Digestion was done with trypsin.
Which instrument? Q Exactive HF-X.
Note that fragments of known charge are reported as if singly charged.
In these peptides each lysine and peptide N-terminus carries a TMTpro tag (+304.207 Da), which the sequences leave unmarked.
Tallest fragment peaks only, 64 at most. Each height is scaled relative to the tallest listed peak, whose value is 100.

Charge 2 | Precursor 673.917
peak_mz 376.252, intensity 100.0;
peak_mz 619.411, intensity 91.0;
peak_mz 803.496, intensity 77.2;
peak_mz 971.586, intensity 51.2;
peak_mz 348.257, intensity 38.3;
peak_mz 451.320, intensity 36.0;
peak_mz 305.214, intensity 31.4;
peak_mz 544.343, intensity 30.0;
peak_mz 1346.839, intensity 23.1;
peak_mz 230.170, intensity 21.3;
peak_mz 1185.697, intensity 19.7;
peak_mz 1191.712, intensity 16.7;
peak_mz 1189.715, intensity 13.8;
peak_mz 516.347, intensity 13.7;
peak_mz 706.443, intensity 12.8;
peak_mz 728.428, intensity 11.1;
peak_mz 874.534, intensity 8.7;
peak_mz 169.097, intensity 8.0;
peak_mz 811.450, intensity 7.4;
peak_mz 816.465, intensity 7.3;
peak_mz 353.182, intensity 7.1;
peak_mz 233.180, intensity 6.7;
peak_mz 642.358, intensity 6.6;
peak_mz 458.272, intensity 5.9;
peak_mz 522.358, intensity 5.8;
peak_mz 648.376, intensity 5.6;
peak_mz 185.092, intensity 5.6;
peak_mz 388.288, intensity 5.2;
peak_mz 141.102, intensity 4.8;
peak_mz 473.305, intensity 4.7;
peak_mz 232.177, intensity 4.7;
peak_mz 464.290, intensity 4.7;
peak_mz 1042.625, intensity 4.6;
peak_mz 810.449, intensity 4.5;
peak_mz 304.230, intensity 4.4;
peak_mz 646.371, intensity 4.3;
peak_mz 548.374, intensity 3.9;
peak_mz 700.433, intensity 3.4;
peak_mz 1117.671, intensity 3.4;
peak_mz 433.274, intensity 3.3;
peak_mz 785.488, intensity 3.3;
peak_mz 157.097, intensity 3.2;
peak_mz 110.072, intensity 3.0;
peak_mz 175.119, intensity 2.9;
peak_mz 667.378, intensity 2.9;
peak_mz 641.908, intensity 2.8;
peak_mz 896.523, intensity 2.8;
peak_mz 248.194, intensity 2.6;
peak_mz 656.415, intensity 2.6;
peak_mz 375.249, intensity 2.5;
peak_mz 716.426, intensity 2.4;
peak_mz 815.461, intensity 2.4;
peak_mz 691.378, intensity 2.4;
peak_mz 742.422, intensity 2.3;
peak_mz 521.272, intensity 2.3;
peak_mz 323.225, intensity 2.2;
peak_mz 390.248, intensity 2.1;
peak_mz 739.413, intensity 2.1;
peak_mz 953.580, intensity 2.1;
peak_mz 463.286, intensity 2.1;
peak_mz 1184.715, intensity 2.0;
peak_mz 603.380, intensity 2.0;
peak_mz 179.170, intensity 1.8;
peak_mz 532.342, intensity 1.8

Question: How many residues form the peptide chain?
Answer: The peptide is 8 residues long.

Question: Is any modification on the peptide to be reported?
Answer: No, none.

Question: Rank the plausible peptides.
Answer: APAPSPAK 0.99

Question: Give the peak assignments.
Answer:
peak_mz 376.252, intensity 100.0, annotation b1;
peak_mz 619.411, intensity 91.0, annotation y3;
peak_mz 803.496, intensity 77.2, annotation y5;
peak_mz 971.586, intensity 51.2, annotation y7;
peak_mz 348.257, intensity 38.3, annotation a1;
peak_mz 451.320, intensity 36.0, annotation y1;
peak_mz 305.214, intensity 31.4, annotation intact tag;
peak_mz 544.343, intensity 30.0, annotation b3;
peak_mz 1346.839, intensity 23.1, annotation prec;
peak_mz 230.170, intensity 21.3, annotation ?;
peak_mz 1185.697, intensity 19.7, annotation ?;
peak_mz 1191.712, intensity 16.7, annotation ?;
peak_mz 1189.715, intensity 13.8, annotation ?;
peak_mz 516.347, intensity 13.7, annotation a3;
peak_mz 706.443, intensity 12.8, annotation y4;
peak_mz 728.428, intensity 11.1, annotation b5;
peak_mz 874.534, intensity 8.7, annotation y6;
peak_mz 169.097, intensity 8.0, annotation internal PA;
peak_mz 811.450, intensity 7.4, annotation ?;
peak_mz 816.465, intensity 7.3, annotation ?;
peak_mz 353.182, intensity 7.1, annotation internal PAPS;
peak_mz 233.180, intensity 6.7, annotation ?;
peak_mz 642.358, intensity 6.6, annotation ?;
peak_mz 458.272, intensity 5.9, annotation ?;
peak_mz 522.358, intensity 5.8, annotation y2;
peak_mz 648.376, intensity 5.6, annotation ?;
peak_mz 185.092, intensity 5.6, annotation internal PS;
peak_mz 388.288, intensity 5.2, annotation ?;
peak_mz 141.102, intensity 4.8, annotation internal PA-CO;
peak_mz 473.305, intensity 4.7, annotation b2;
peak_mz 232.177, intensity 4.7, annotation ?;
peak_mz 464.290, intensity 4.7, annotation ?;
peak_mz 1042.625, intensity 4.6, annotation ?;
peak_mz 810.449, intensity 4.5, annotation ?;
peak_mz 304.230, intensity 4.4, annotation ?;
peak_mz 646.371, intensity 4.3, annotation ?;
peak_mz 548.374, intensity 3.9, annotation ?;
peak_mz 700.433, intensity 3.4, annotation a5;
peak_mz 1117.671, intensity 3.4, annotation ?;
peak_mz 433.274, intensity 3.3, annotation ?;
peak_mz 785.488, intensity 3.3, annotation y5-H2O;
peak_mz 157.097, intensity 3.2, annotation internal PS-CO;
peak_mz 110.072, intensity 3.0, annotation ?;
peak_mz 175.119, intensity 2.9, annotation ?;
peak_mz 667.378, intensity 2.9, annotation ?;
peak_mz 641.908, intensity 2.8, annotation ?;
peak_mz 896.523, intensity 2.8, annotation b7;
peak_mz 248.194, intensity 2.6, annotation ?;
peak_mz 656.415, intensity 2.6, annotation ?;
peak_mz 375.249, intensity 2.5, annotation ?;
peak_mz 716.426, intensity 2.4, annotation ?;
peak_mz 815.461, intensity 2.4, annotation ?;
peak_mz 691.378, intensity 2.4, annotation ?;
peak_mz 742.422, intensity 2.3, annotation ?;
peak_mz 521.272, intensity 2.3, annotation internal PAPSPA;
peak_mz 323.225, intensity 2.2, annotation ?;
peak_mz 390.248, intensity 2.1, annotation ?;
peak_mz 739.413, intensity 2.1, annotation ?;
peak_mz 953.580, intensity 2.1, annotation y7-H2O;
peak_mz 463.286, intensity 2.1, annotation ?;
peak_mz 1184.715, intensity 2.0, annotation ?;
peak_mz 603.380, intensity 2.0, annotation ?;
peak_mz 179.170, intensity 1.8, annotation ?;
peak_mz 532.342, intensity 1.8, annotation ?

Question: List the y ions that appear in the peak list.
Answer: y1, y2, y3, y4, y5, y6 and y7.